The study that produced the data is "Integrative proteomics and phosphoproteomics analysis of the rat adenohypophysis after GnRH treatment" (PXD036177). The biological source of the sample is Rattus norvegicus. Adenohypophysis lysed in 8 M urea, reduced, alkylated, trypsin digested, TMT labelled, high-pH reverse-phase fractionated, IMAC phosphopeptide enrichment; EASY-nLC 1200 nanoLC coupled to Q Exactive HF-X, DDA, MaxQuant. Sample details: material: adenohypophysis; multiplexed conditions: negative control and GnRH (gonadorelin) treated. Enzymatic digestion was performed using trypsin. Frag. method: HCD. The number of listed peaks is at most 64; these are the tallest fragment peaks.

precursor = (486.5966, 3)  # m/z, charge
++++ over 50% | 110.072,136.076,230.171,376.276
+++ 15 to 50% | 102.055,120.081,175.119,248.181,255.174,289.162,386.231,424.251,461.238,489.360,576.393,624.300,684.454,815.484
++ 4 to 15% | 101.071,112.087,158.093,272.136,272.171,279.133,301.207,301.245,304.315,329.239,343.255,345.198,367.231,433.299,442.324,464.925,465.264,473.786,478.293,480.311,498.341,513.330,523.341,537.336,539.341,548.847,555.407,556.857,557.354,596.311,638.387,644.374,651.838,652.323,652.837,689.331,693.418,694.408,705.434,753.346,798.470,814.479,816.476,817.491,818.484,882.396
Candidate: (+229.16)-AC(+57.02)YEESLK(+229.16)
P(correct): 0.99
Could also be: none
Modified residues: a TMT 6/10/11-plex tag on the N-terminus, carbamidomethylation on C2 and a TMT 6/10/11-plex tag on K8
Elemental formula: C58[13C]8H106N12[15N]2O20S
Calculated monoisotopic mass: 1456.7638 Da
Cleavages seen: 7 of 7
From protein: Nuclear receptor co-repressor 2 (Ncor2, A0A0G2JU91)
Protein positions: 1512-1519
Observed mass: 1456.768 Da
Order not shown by the fragments: none
Marked peaks: 376.28 y1, 230.17 tag ion, 136.08 imm. Y, 102.06 imm. E, 461.24 b2, 576.39 y3, 489.36 y2, 624.30 b3, 753.35 b4, 816.48 y5-H2O, 705.43 y4, 596.31 a3, 882.40 b5, 301.21 b1